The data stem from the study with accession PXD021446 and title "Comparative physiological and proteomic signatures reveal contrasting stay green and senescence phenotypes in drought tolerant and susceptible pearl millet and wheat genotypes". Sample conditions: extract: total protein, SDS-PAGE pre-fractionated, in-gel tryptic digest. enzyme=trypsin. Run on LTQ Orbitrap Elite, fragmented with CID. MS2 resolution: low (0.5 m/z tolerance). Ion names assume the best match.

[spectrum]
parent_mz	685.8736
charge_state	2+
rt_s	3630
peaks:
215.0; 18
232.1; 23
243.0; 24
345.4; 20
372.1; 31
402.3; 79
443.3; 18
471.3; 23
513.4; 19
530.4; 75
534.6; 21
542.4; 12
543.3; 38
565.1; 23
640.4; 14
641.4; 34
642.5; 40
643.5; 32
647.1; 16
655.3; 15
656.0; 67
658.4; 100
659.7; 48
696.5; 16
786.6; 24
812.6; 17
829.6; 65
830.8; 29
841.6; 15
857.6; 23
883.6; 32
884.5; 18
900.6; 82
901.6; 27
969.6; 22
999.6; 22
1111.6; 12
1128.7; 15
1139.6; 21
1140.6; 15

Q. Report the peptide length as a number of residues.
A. Number of residues: 12.

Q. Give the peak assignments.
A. [(232.1, "y2"), (243.0, "b2"), (345.4, "y3"), (372.1, "b3"), (402.3, "y4"), (443.3, "a4"), (471.3, "b4"), (513.4, "y5-NH3"), (530.4, "y5"), (542.4, "b5"), (565.1, "y10 2+"), (640.4, "y6-H2O"), (641.4, "y6-NH3"), (658.4, "y6"), (829.6, "y7"), (841.6, "b7"), (900.6, "y8"), (901.6, "y8 isotope"), (969.6, "b8"), (999.6, "y9"), (1111.6, "y10-NH3 or a10"), (1128.7, "y10"), (1139.6, "b10"), (1140.6, "b10 isotope")]

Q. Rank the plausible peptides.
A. LEEVAK(carb)QQGLGR
Match confidence: probable, 90%

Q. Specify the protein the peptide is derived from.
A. Ribonuclease (A0A3B6JCE1, Triticum aestivum), residues 140 to 151; the same sequence is also encoded elsewhere (other genes: 1).